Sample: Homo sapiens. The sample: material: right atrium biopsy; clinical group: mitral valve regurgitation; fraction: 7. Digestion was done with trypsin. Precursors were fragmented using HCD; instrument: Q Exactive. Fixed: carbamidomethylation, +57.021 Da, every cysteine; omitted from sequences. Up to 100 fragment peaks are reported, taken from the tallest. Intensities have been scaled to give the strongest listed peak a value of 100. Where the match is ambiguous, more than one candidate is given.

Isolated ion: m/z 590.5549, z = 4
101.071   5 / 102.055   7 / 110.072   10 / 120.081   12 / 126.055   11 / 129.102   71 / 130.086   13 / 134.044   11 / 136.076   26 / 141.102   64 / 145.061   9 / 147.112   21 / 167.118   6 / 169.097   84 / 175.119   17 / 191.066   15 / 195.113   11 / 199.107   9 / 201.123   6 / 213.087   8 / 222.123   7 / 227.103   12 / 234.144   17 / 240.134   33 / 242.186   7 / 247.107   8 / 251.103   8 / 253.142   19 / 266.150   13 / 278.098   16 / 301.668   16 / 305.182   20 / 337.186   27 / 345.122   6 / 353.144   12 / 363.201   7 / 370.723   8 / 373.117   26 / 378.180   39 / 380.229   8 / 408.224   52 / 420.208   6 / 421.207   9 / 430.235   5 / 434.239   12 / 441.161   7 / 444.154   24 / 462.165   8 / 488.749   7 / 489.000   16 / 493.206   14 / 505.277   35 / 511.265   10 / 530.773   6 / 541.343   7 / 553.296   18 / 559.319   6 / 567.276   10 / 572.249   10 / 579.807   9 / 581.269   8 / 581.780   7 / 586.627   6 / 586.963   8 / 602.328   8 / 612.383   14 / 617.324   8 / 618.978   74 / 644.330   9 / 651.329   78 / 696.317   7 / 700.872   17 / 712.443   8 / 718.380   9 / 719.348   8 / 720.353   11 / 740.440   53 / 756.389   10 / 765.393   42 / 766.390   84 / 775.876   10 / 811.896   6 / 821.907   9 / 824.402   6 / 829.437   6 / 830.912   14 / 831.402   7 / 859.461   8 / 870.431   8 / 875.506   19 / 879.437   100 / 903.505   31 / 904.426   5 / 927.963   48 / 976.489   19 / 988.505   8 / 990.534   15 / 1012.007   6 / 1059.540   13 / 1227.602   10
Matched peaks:
- imm(E), 102.055
- imm(F), 120.081
- y1-H2O, 129.102
- y1-NH3, 130.086
- a2, 141.102
- y1, 147.112
- internal PP-CO, 167.118
- b2, 169.097
- internal PP, 195.113
- internal PE-CO, 199.107
- b3-H2O, 222.123
- internal PE, 227.103
- y2, 234.144
- b3, 240.134
- internal PAP, 266.150
- y3, 305.182
- b4, 337.186
- internal PAPP, 363.201
- a5, 380.229
- b5, 408.224
- y4, 420.208
- internal PPPE, 421.207
- internal PAPAP, 434.239
- b6, 505.277
- y13+++, 511.265
- y19++++, 530.773
- y5, 567.276
- y15+++, 586.627
- y15+++ isotope, 586.963
- b7, 602.328
- y16+++, 618.978
- y17+++, 651.329
- y6, 696.317
- b14++, 718.380
- y13++, 766.390
- y14-H2O++, 821.907
- y14++, 830.912
- y15-H2O++, 870.431
- y15++, 879.437
- y16++, 927.963
- y17++, 976.489
- y18++, 1012.007
Possible peptides:
1) APAPAPPPEPERPKEVEFDASK, 0.98
Mods: none; Chemical formula: C106H163N27O34; Precursor mass error: +2.1 ppm; Backbone bonds with an ion: 15 of 21; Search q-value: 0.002; Protein's organism: Homo sapiens; Peptide ends: one end was not made by the enzyme; Order not shown by the fragments: A1-P2, P10-K14, E15-V16